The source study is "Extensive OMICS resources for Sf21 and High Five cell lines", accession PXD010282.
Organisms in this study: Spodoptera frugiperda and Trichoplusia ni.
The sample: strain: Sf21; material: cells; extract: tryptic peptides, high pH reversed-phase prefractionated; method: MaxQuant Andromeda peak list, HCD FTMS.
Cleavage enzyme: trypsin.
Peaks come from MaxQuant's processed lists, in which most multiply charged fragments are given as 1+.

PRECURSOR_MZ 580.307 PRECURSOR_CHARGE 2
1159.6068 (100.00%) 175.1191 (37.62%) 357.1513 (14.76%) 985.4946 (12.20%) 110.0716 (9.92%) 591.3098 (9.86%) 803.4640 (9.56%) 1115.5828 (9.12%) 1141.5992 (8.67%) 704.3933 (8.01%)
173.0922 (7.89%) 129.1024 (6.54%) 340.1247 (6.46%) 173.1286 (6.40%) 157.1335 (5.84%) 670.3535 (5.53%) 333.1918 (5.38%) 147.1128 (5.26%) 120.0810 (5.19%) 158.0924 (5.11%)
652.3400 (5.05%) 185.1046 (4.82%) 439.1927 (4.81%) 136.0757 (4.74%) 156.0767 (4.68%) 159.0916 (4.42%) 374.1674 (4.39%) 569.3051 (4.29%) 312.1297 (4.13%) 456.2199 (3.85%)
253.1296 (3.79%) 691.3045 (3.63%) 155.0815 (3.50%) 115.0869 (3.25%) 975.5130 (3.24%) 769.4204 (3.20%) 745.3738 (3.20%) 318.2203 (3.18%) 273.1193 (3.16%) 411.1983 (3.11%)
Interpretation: (fo)-RGDVITVTDR (good)
PTMs: formylation on the N-terminus | Formula: C47H82N16O18 | Explained intensity: 69% | Bonds covered: 7 of 9 | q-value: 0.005 | Stretches of unproven order: G2-D3, T8-D9
Annotated peaks:
  158.0924 y1-NH3
  175.1191 y1
  185.1046 b1
  273.1193 y2-NH3
  340.1247 b3-NH3
  357.1513 b3
  374.1674 y3-NH3
  439.1927 b4-NH3
  456.2199 b4
  569.3051 b5
  591.3098 y5
  652.3400 b6-H2O
  670.3535 b6
  704.3933 y6
  769.4204 b7
  803.4640 y7
  975.5130 y9
  985.4946 b9
  1159.6068 p